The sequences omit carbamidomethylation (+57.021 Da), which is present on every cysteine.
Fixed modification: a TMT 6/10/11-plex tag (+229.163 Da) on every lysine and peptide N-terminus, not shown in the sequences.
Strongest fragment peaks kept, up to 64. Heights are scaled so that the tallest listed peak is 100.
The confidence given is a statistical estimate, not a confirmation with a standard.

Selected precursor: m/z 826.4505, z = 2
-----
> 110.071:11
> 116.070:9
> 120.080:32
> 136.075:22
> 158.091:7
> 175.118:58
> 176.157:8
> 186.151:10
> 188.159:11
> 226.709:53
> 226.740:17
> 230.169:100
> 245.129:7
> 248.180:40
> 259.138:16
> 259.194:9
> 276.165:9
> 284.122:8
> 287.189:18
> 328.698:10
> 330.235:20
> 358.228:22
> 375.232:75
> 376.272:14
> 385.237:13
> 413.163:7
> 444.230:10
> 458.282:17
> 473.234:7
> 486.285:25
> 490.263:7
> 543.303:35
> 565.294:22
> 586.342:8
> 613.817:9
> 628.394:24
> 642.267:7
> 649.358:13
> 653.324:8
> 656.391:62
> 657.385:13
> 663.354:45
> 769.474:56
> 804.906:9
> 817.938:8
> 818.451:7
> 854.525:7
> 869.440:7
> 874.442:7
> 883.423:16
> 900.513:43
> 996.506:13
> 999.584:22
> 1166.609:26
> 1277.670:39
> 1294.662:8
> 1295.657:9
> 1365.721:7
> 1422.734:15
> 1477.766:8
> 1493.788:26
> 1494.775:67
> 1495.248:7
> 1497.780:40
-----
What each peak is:
immonium Y	136.08
y1-NH3	158.09
y1	175.12
intact tag	230.17
int IM	245.13
y2-NH3	259.14
a1	259.19
y2	276.17
b1	287.19
a2	330.24
b2	358.23
y3	375.23
a3	458.28
y4-NH3	473.23
b3	486.29
y4	490.26
b4	543.30
a5	628.39
y5	653.32
b5	656.39
b5 iso1	657.39
b6	769.47
parent-NH3++	817.94
parent-NH3++ iso1	818.45
y7	883.42
b7	900.51
y8	996.51
b8	999.58
y10	1166.61
b10	1277.67
y11	1294.66
y11 iso1	1295.66
y12	1365.72
b12	1477.77
Shortlist:
1. GAQGIIMVYDVTR [99%]
Chemical formula: C70[13C]4H123N18[15N]O21S
Precursor mass error: -6.2 ppm
Intensity explained: 60%
Backbone bonds with an ion: 12 of 12
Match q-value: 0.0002

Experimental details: Species of origin: Arabidopsis thaliana. Cleaved with trypsin. Precursors were fragmented using HCD; instrument: Q Exactive.